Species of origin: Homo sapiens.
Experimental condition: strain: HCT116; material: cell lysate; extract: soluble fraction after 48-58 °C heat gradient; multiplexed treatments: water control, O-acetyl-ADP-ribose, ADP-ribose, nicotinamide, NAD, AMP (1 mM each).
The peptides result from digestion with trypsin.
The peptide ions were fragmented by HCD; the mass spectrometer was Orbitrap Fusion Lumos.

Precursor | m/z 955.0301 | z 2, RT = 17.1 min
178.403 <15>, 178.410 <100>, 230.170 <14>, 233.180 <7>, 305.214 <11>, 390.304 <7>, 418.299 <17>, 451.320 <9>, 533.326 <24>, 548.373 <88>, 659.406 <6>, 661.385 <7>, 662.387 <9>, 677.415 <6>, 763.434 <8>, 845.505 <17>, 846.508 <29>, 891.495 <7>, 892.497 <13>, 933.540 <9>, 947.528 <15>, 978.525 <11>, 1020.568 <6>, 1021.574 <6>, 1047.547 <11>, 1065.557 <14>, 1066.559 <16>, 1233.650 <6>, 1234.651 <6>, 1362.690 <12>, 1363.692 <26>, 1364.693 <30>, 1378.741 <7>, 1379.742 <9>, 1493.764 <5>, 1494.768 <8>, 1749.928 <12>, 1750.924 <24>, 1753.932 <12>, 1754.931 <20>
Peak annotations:
m/z 305.21: whole tag
m/z 390.30: a1
m/z 418.30: b1
m/z 451.32: y1
m/z 533.33: b2
m/z 548.37: y2
m/z 659.41: y3-H2O
m/z 661.39: b4
m/z 677.42: y3
m/z 845.51: y5
First choice: (+304.21)-IDGATQSSPAEPK(+304.21)
Reliability: 99%
Modifications: a TMTpro tag on the N-terminus and a TMTpro tag on K13
Elemental formula: C70[13C]14H139N17[15N]4O28
Intensity explained: 29%
Cleavages seen: 7 of 12
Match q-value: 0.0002
Protein's organism: Homo sapiens
Neutral mass: 1908.046 Da